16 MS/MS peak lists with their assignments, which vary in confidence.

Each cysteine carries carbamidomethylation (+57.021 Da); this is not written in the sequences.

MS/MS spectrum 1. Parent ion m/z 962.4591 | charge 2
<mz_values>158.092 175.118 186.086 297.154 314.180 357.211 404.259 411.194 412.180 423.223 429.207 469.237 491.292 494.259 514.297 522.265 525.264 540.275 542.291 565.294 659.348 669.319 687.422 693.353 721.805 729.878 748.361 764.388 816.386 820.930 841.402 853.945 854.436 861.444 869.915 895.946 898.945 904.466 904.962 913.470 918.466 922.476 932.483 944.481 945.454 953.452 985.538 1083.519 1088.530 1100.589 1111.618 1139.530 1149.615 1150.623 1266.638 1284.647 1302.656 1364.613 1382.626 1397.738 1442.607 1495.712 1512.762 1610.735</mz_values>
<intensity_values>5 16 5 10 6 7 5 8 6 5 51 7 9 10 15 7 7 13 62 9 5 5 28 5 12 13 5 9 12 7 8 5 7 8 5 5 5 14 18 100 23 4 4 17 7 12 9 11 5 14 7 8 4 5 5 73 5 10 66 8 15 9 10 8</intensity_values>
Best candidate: NAKDIPSDTQS[+79.9663]PVSTKR (0.95)
Species: Mus musculus
Fragment matches: prec-H3PO4^2 at 913.470; y12-H3PO4 at 1284.647; y12 at 1382.626; b5 at 542.291; b4 at 429.207; y1 at 175.118; a5 at 514.297; prec-H2O^2 at 953.452; y9 at 1083.519; y14-H3PO4 at 1512.762; y12-H2O at 1364.613; b3-NH3 at 297.154; y4 at 491.292; y9-H3PO4 at 985.538; y13 at 1495.712; b8 at 841.402; y13-H3PO4 at 1397.738; b11-H3PO4 at 1139.530; y14 at 1610.735; b4-H2O at 411.194; b5-NH3 at 525.264; int(KDI) at 357.211; y15-H3PO4^2 at 820.930; b4-NH3 at 412.180; b3 at 314.180; y15^2 at 869.915; a2 at 158.092; y3 at 404.259; y13^2 at 748.361; b2 at 186.086

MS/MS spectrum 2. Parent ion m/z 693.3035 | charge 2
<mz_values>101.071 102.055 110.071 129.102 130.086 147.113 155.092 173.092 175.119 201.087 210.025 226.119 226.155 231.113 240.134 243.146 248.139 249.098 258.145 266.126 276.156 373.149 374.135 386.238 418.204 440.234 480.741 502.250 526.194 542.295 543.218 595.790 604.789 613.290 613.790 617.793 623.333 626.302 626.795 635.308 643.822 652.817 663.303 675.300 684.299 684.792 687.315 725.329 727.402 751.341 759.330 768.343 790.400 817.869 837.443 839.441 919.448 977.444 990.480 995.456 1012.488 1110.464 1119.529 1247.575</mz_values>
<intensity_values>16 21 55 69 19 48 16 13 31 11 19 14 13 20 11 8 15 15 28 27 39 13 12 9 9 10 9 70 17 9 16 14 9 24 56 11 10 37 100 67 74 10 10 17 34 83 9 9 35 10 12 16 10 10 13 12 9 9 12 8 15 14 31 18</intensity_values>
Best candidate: QFDTS[+79.9663]PKPEEK (0.70); QFDT[+79.9663]SPKPEEK (0.25)
These differ only in where the modification sits.
Species: Mus musculus
Fragment matches for the first candidate: prec-NH3^2 at 684.792; y4 at 502.250; y1-H2O at 129.102; y1 at 147.113; y2 at 276.156; y6 at 727.402; prec-H2O^2 at 684.299; y2-H2O at 258.145; imm(E) at 102.055; y1-NH3 at 130.086; a1 at 101.071; a2 at 248.139; b9-H3PO4 at 1012.488; b9 at 1110.464; b3-H2O at 373.149; b3-NH3 at 374.135; y8-H2O at 977.444; y8 at 995.456

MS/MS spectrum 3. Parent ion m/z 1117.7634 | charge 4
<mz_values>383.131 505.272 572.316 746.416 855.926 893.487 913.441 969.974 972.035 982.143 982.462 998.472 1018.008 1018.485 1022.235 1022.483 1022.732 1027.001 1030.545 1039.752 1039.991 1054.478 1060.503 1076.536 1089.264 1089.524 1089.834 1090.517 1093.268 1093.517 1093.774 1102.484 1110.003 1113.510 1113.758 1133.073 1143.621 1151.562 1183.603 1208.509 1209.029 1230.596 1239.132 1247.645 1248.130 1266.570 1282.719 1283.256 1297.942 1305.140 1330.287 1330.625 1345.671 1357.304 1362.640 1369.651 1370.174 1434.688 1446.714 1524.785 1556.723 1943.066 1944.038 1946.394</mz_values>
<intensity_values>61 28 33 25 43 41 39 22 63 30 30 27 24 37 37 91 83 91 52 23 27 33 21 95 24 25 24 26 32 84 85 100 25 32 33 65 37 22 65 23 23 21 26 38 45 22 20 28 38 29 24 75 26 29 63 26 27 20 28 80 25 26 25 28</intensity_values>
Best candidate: SKS[+79.9663]PPPPEEEAKDEEEDQTLVNLDTYTSDLHFQISKDR (0.85); S[+79.9663]KSPPPPEEEAKDEEEDQTLVNLDTYTSDLHFQISKDR (0.10)
These differ only in where the modification sits.
Species: Mus musculus
Fragment matches for the first candidate: y18^2 at 1076.536; y35^4 isotope at 1022.483; y17^2 at 1027.001; prec-H3PO4^4 2nd isotope at 1093.774; prec-H3PO4^4 isotope at 1093.517; y35^4 2nd isotope at 1022.732; b24-H3PO4^2 at 1330.625; y19^2 at 1133.073; y20^2 at 1183.603; y35^3 at 1362.640; b3 at 383.131; y8 at 1030.545; y21^2 isotope at 1248.130; y14^2 at 855.926; y7 at 893.487; y15^2 at 913.441; y21^2 at 1247.645; y33^3 at 1297.942; y35^4 at 1022.235; y9 at 1143.621; y17-NH3^2 at 1018.485; prec-NH3^4 isotope at 1113.758; y9^2 at 572.316; prec-H3PO4^4 at 1093.268; prec-NH3^4 at 1113.510; y22^2 at 1305.140; y4 at 505.272; y33^2 at 1946.394; y12 at 1446.714; y23^2 isotope at 1370.174; y21-NH3^2 at 1239.132; y11 at 1345.671; y23^2 at 1369.651; y6 at 746.416; b28-H3PO4^2 at 1556.723; b20-H3PO4^2 at 1110.003; y17-H2O^2 at 1018.008; y34^3 at 1330.287; b21^2 at 1208.509; b21^2 isotope at 1209.029; y16^2 at 969.974; b10-H3PO4 at 1060.503

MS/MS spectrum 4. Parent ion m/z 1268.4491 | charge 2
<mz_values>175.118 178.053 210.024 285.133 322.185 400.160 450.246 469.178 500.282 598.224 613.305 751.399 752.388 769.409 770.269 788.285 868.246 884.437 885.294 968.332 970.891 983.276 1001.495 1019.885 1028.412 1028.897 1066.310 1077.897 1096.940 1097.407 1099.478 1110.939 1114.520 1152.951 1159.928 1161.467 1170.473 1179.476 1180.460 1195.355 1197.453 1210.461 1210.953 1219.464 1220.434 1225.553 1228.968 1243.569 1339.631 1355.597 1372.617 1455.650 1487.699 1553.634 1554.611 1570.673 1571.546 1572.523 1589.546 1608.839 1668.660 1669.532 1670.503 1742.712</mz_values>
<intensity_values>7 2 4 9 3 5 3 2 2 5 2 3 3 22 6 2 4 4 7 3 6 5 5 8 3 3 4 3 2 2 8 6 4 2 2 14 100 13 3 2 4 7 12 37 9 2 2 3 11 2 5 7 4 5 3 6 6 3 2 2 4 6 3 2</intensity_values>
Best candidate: FHDS[+79.9663]EGDDT[+79.9663]EETEDYRQFR (0.99)
Species: Mus musculus
Fragment matches: prec-H3PO4^2 at 1219.464; y5 at 769.409; b2 at 285.133; y16-H3PO4^2 at 1019.885; y11-H3PO4 at 1455.650; b8-H3PO4 at 885.294; y1 at 175.118; b7-H3PO4 at 770.269; y12-H3PO4 at 1570.673; b14-H3PO4 at 1669.532; b3 at 400.160; b5-H3PO4 at 598.224; y11 at 1553.634; b8 at 983.276; y10 at 1372.617; y8 at 1114.520; y6 at 884.437; b7 at 868.246; b9-H3PO4 at 1066.310; y12 at 1668.660; y3 at 450.246; y9 at 1243.569; y2 at 322.185; y5-NH3 at 752.388; b4-H3PO4 at 469.178; y10-NH3 at 1355.597; b10-H3PO4 at 1195.355; y9-H2O at 1225.553; y14-H3PO4 at 1742.712

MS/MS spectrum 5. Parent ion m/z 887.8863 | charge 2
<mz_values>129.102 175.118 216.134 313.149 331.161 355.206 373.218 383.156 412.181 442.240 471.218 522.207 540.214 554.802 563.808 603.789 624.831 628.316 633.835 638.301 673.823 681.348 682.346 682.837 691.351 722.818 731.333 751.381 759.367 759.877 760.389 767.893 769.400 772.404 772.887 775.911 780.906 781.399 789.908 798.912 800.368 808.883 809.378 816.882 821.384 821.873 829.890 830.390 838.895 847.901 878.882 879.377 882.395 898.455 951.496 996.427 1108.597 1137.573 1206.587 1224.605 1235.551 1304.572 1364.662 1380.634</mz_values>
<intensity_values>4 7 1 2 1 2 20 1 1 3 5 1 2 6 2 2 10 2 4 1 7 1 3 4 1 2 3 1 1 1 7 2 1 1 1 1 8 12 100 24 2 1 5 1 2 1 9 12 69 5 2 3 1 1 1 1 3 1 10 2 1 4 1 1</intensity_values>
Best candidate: SKDAS[+79.9663]PINRWS[+79.9663]PTR (0.98)
Species: Mus musculus
Fragment matches: prec-H3PO4^2 at 838.895; y3 at 373.218; y9 at 1206.587; y11-H3PO4^2 at 673.823; y1 at 175.118; y9-H3PO4^2 at 554.802; b5-H3PO4 at 471.218; b11-H3PO4 at 1304.572; y9-H3PO4 at 1108.597; prec-NH3^2 at 879.377; y4-H3PO4 at 442.240; y12-H3PO4^2 at 731.333; y4 at 540.214; y9^2 at 603.789; prec-H2O^2 at 878.882; y5-H3PO4 at 628.316; y11^2 at 722.818; b3-H2O at 313.149; y3-H2O at 355.206; b2 at 216.134; b3 at 331.161; y10-H3PO4^2 at 638.301; b7-H3PO4 at 681.348; y6 at 882.395; y4-H2O at 522.207; b10 at 1235.551; b9-H3PO4 at 951.496; b10-H3PO4 at 1137.573; y7 at 996.427; y7-H3PO4 at 898.455

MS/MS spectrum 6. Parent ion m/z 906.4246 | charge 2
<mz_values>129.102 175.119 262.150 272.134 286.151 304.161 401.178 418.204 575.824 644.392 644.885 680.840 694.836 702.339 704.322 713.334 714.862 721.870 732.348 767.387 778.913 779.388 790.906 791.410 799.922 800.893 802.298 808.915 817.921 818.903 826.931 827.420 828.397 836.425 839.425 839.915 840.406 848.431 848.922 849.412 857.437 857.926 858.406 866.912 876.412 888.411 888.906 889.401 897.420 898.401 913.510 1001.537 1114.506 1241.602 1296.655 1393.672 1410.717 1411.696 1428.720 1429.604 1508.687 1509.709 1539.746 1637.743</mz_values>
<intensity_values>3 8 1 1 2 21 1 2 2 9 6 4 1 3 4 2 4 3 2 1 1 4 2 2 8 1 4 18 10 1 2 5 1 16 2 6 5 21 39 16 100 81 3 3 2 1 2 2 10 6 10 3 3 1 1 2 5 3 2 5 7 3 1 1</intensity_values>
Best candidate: DRESRS[+79.9663]PFLKPDER (0.75); DRES[+79.9663]RSPFLKPDER (0.20)
These differ only in where the modification sits.
Species: Mus musculus
Fragment matches for the first candidate: prec-H3PO4^2 at 857.437; prec-H3PO4^2 isotope at 857.926; y13^2 at 848.922; y2 at 304.161; y13^2 isotope at 849.412; prec-H2O^2 at 897.420; y13-H3PO4^2 at 799.922; y1 at 175.119; b12 at 1508.687; y13-H2O^2 at 839.915; y13-NH3^2 at 840.406; b12-H3PO4 at 1410.717; y11 at 1411.696; b12 isotope at 1509.709; y12-H3PO4^2 at 721.870; y8 at 1001.537; b11 at 1393.672; y2-H2O at 286.151; b6-H3PO4 at 713.334; b3 at 401.178; b13-H3PO4 at 1539.746; b13 at 1637.743; b2 at 272.134

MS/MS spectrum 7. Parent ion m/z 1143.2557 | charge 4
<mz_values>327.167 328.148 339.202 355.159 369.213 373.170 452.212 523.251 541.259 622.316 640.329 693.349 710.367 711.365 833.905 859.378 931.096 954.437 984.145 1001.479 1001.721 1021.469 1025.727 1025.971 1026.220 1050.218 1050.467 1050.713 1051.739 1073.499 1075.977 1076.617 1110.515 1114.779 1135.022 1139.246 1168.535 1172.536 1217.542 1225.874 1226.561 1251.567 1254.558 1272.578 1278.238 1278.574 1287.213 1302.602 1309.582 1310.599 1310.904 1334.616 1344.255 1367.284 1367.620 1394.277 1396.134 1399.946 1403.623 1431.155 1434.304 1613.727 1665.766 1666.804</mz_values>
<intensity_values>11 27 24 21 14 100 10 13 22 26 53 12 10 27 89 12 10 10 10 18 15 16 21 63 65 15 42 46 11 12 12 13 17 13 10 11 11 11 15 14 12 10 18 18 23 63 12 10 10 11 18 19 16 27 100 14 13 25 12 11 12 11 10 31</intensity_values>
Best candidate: no peptide assigned

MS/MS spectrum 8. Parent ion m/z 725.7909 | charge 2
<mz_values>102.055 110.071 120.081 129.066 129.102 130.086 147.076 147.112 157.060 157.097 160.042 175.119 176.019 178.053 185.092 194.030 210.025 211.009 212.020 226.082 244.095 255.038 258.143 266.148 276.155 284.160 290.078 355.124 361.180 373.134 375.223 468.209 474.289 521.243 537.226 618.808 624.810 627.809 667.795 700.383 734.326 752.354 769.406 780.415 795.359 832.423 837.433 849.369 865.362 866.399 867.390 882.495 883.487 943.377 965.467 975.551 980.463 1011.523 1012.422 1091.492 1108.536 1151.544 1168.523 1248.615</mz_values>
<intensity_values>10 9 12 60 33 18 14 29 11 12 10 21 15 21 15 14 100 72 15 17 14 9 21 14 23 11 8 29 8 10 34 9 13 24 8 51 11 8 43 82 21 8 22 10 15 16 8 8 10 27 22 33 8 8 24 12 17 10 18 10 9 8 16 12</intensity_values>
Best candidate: SS[+79.9663]SELS[+79.9663]PEVVEK (0.75); S[+79.9663]SSELS[+79.9663]PEVVEK (0.20)
These differ only in where the modification sits.
Species: Mus musculus
Fragment matches for the first candidate: y6 at 700.383; y3 at 375.223; y1-H2O at 129.102; y8-H3PO4 at 882.495; y1 at 147.112; y2 at 276.155; y7 at 867.390; y7-H3PO4 at 769.406; y2-H2O at 258.143; y1-NH3 at 130.086; y8 at 980.463; b3-H3PO4 at 244.095; y4 at 474.289; b2-H3PO4 at 157.060; y9-H3PO4 at 1011.523; b4-H3PO4 at 373.134; imm(E) at 102.055; y9-H2O at 1091.492; b2 at 255.038; y7-H2O at 849.369; y8-H3PO4 isotope at 883.487

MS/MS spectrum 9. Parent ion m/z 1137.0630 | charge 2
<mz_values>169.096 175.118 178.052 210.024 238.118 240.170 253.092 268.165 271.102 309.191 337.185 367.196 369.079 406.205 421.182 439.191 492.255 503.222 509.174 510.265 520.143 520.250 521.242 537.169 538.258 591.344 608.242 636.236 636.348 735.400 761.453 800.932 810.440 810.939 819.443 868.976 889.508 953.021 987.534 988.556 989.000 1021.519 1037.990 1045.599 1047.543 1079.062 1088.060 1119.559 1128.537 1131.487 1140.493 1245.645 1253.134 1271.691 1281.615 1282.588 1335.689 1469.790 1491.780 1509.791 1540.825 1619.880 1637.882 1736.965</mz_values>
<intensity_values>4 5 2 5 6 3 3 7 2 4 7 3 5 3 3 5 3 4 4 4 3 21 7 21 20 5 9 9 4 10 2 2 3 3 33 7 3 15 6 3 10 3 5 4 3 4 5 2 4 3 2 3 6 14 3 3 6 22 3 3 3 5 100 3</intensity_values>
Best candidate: NSS[+79.9663]PAVPAPTPEGVQAVNTTKK (0.98)
Species: Mus musculus
Fragment matches: y16 at 1637.882; y16^2 at 819.443; y14 at 1469.790; b5 at 537.169; b6-H3PO4 at 538.258; y19^2 at 953.021; y12 at 1271.691; y14^2 at 735.400; a6 at 608.242; b6 at 636.236; y17^2 at 868.976; int(PAV) at 268.165; y20-H3PO4^2 at 987.534; y16-H2O at 1619.880; b3 at 369.079; y5 at 591.344; prec-H3PO4^2 at 1088.060; b5-H3PO4 at 439.191; int(PA) at 169.096; y10 at 1045.599; a5 at 509.174; y12^2 at 636.348; prec-NH3^2 at 1128.537; b5-NH3 at 520.143; y15 at 1540.825; y8 at 889.508; y16-H2O^2 isotope at 810.939; int(PAPT) at 367.196; y16-H2O^2 at 810.440; y7 at 761.453; b3-H3PO4 at 271.102

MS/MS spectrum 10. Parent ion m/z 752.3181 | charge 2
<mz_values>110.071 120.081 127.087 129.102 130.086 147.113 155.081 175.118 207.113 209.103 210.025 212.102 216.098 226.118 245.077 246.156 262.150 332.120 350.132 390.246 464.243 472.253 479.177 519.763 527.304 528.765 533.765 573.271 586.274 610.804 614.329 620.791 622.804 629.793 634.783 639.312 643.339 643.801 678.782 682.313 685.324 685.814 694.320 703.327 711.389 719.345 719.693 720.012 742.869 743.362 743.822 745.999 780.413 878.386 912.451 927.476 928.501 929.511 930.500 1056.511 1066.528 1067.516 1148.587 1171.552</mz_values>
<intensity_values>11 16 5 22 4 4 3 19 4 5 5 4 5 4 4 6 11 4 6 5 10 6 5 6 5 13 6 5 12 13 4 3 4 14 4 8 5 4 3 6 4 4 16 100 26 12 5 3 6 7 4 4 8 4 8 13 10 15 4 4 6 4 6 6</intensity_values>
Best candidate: FSDEFS[+79.9663]PSHKSR (0.99)
Species: Mus musculus
Fragment matches: prec-H3PO4^2 at 703.327; y6 at 711.389; y1 at 175.118; imm(F) at 120.081; y11-H3PO4^2 at 629.793; y8-H3PO4 at 927.476; y9-H3PO4^2 at 528.765; y10-H3PO4^2 at 586.274; imm(H) at 110.071; y2 at 262.150; y8-H3PO4^2 at 464.243; y7-H3PO4 at 780.413; b3 at 350.132; y10-H3PO4 at 1171.552; y3 at 390.246; b4 at 479.177; y4 at 527.304; b3-H2O at 332.120; int(DE) at 245.077; a2 at 207.113; y9-H3PO4 at 1056.511; y7 at 878.386; y11^2 at 678.782

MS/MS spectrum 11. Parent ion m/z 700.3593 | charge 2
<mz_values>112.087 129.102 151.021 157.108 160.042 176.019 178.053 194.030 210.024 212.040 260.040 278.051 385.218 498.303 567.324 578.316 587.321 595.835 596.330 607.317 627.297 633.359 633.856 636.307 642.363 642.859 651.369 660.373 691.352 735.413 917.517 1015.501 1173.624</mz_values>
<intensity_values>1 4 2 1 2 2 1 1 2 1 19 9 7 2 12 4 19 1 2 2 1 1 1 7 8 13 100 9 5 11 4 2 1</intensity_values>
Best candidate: no reliable match

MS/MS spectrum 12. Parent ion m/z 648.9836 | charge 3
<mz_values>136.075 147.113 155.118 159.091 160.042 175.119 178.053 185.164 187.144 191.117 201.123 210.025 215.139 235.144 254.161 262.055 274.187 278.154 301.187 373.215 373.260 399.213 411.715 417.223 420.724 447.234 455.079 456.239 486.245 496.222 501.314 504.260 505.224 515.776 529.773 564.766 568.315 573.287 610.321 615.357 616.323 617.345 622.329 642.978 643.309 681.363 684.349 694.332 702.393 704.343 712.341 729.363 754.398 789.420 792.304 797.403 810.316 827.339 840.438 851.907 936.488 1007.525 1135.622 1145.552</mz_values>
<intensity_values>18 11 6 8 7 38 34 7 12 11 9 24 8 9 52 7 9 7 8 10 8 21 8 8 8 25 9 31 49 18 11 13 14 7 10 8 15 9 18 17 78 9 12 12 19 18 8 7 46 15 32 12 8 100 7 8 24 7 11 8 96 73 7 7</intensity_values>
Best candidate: RPYS[+79.9663]PEKAFSSNQVVR (0.99)
Species: Mus musculus
Fragment matches: y7 at 789.420; y8 at 936.488; prec-H3PO4^3 at 616.323; y9 at 1007.525; b2 at 254.161; b4-H3PO4 at 486.245; y6 at 702.393; y1 at 175.119; b6-H3PO4 at 712.341; b8-H3PO4^2 at 456.239; b6 at 810.316; b3-H2O at 399.213; prec-NH3^3 at 643.309; imm(Y) at 136.075; b8-H2O^2 at 496.222; y12^2 at 681.363; y5 at 615.357; y10^2 at 568.315; b8^2 at 505.224; prec-H2O^3 at 642.978; b7-H3PO4 at 840.438; y4 at 501.314; b9-H3PO4^2 at 529.773; y2 at 274.187; b10-H3PO4^2 at 573.287; y14-H3PO4^2 at 797.403; b3 at 417.223; b7-H3PO4^2 at 420.724; y3 at 373.260; b6-H2O at 792.304; y10 at 1135.622

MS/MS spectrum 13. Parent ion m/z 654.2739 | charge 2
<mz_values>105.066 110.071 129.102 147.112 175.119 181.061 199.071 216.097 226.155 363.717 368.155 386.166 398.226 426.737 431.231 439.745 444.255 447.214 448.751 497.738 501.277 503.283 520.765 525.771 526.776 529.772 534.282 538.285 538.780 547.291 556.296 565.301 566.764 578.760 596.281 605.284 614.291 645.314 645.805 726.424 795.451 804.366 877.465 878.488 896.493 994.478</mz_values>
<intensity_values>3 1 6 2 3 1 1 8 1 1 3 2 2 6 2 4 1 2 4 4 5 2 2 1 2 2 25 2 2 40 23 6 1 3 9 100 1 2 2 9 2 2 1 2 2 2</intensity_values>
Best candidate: SQTS[+79.9663]PKGS[+79.9663]LSR (0.55); SQTS[+79.9663]PKGSLS[+79.9663]R (0.40)
These differ only in where the modification sits.
Species: Mus musculus
Fragment matches for the first candidate: prec-H3PO4^2 at 605.284; y7-H3PO4 at 726.424; b2 at 216.097; y5-H3PO4 at 501.277; y9-H3PO4^2 at 497.738; y1 at 175.119; b4-H3PO4 at 386.166; y9-H3PO4 at 994.478; y8-H3PO4^2 at 447.214; y7-H3PO4^2 at 363.717; b2-NH3 at 199.071; y4-H3PO4 at 444.255; int(PK) at 226.155

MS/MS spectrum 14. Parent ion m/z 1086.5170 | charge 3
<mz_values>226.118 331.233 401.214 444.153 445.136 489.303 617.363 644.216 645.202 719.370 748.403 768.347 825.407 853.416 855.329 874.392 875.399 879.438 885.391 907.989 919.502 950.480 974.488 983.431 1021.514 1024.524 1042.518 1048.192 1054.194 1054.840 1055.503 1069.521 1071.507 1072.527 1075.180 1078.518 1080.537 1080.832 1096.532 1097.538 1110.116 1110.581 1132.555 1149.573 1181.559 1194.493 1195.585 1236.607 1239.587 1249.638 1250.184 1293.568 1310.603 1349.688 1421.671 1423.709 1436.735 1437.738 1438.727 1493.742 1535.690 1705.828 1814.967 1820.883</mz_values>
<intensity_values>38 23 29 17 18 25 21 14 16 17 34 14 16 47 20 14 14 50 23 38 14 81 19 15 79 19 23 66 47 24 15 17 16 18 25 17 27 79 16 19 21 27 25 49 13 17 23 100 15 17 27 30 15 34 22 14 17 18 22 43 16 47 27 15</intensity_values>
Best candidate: QSMDMS[+79.9663]PIKIVKNPDGSLSQAAMMQSALAK (0.95)
Species: Mus musculus
Fragment matches: y12 at 1236.607; y9 at 950.480; y10 at 1021.514; prec-NH3^3 at 1080.832; y8 at 879.438; y11 at 1149.573; y17 at 1705.828; y17^2 at 853.416; y15 at 1493.742; y13 at 1349.688; y7 at 748.403; b11-NH3 at 1293.568; y11-NH3 at 1132.555; y5 at 489.303; y3 at 331.233; y14 2nd isotope at 1438.727; b12-NH3 at 1421.671; y6 at 617.363; y19^2 at 974.488; b4-NH3 at 445.136; y14 isotope at 1437.738; b10-NH3 at 1194.493; b4-H2O at 444.153; y14 at 1436.735; b14^2 at 825.407; b13-NH3 at 1535.690; b11 at 1310.603; b13-NH3^2 at 768.347; b15-NH3^2 at 874.392; b22-NH3^2 at 1181.559

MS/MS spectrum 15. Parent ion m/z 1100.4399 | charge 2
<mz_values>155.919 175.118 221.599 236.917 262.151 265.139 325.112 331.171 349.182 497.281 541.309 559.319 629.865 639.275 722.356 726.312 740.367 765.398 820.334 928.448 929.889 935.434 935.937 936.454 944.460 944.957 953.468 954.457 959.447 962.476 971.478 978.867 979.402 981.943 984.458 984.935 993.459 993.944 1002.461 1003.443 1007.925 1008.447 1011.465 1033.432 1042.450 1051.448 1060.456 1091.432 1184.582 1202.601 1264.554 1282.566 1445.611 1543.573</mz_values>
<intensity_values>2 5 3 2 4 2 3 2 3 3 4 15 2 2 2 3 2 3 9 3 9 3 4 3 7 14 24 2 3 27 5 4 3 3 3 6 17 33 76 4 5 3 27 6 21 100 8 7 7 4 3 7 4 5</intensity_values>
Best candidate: DKPRS[+79.9663]SS[+79.9663]PGQHHS[+79.9663]PLSSR (0.55); DKPRSS[+79.9663]S[+79.9663]PGQHHS[+79.9663]PLSSR (0.40)
These differ only in where the modification sits.
Species: Mus musculus
Fragment matches for the first candidate: prec-H3PO4^2 at 1051.448; y17-H3PO4^2 at 993.944; y5 at 559.319; b7-H3PO4 at 820.334; y16-H3PO4^2 at 929.889; y11-H3PO4 at 1184.582; prec-H2O^2 at 1091.432; y11 at 1282.566; y1 at 175.118; b13-H3PO4 at 1543.573; y5-H2O at 541.309; y2 at 262.151; y11-H2O at 1264.554; y6 at 726.312; b4 at 497.281; y3 at 349.182; y7-H3PO4 at 765.398; y3-H2O at 331.171

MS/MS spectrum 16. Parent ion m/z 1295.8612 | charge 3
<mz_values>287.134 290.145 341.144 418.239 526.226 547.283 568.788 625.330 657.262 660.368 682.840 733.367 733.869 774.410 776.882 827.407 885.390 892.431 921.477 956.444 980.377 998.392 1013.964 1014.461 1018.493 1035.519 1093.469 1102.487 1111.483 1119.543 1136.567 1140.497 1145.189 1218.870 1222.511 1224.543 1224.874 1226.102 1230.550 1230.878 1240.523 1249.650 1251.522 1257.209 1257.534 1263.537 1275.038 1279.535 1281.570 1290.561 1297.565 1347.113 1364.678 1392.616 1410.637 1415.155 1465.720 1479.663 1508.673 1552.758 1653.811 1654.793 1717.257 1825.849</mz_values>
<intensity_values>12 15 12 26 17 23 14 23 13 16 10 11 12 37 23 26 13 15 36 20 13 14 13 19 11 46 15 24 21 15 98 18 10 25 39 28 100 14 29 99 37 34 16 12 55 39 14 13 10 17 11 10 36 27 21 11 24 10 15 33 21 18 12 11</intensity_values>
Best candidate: EQTGQMADHLEGLS[+79.9663]S[+79.9663]DDEETSTDITNFNLEKDR (0.99)
Species: Mus musculus
Fragment matches: y9 at 1136.567; y8 at 1035.519; b11-H2O at 1222.511; y6 at 774.410; b11 at 1240.523; y7 at 921.477; y11 at 1364.678; y10 at 1249.650; y13 at 1552.758; b13-H2O at 1392.616; y3 at 418.239; y14^2 at 827.407; y12 at 1465.720; y13^2 at 776.882; y4 at 547.283; y10^2 at 625.330; b13 at 1410.637; b10 at 1111.483; y14 at 1653.811; y16^2 at 956.444; y17^2 isotope at 1014.461; y14 isotope at 1654.793; b5-H2O at 526.226; y5 at 660.368; y9-NH3 at 1119.543; y2 at 290.145; b10-H2O at 1093.469; b9 at 998.392; y9^2 at 568.788; b6-H2O at 657.262; y17^2 at 1013.964; b12-H2O at 1279.535; int(QTG) at 287.134; y12^2 isotope at 733.869; b3-H2O at 341.144; y12^2 at 733.367; y8-NH3 at 1018.493; b14-H3PO4 at 1479.663; y11^2 at 682.840

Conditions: Organism: Mus musculus. Anti-HA microbead immunoprecipitation from 1 mg nuclear extract, SDS elution, methanol/ammonium acetate precipitation, trypsin digestion; nanoLC-MS/MS on EASY-nLC 1000 with Q Exactive Plus, 160 min gradient; Mascot/Proline identification, spectral count quantification. The experiment used Q Exactive Plus as its mass spectrometer.